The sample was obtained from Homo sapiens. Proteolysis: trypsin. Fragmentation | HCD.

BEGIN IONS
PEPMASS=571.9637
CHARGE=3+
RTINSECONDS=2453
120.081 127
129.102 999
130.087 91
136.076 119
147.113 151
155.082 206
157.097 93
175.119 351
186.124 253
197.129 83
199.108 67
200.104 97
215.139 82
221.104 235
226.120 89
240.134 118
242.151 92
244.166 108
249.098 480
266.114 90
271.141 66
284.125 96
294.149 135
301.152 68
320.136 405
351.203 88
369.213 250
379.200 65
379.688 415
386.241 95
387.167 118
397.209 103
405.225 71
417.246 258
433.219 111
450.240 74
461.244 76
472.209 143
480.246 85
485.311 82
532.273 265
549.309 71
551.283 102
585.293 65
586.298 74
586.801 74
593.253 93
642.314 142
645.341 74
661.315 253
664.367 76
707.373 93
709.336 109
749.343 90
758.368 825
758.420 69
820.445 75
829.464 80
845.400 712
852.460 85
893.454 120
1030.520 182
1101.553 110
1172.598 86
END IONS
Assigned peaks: y1 +R at 175.119, y3 +LE at 417.246, y4 +D at 532.273, y5 +E at 661.315, y6 +P at 758.368, y6++ at 379.688, y7 +S at 845.400, y9 +GK at 1030.520, y10 +A at 1101.553, y10++ at 551.283, y11 +A at 1172.598, y11++ at 586.801, y13++ +LQ at 707.373, b2 +[Carbamyl]-KE at 301.152, y12-NH3++ at 642.314, b2-NH3 at 284.125, b3-NH3 at 397.209, b3-NH3++ at 199.108, b8-NH3 at 852.460, a3 at 386.241, internal GK at 186.124, internal QA at 200.104, internal LQ at 242.151, internal QAA at 271.141
Suggested sequence: [Carbamyl]-KELQAAGKSPEDLER - 99%
Monoisotopic mass: 1712.8693 Da | Precursor error: -0.0 ppm | Intensity explained: 46% | Bond coverage: 10 of 14 | Protein's organism: Homo sapiens | Observed mass: 1712.869 Da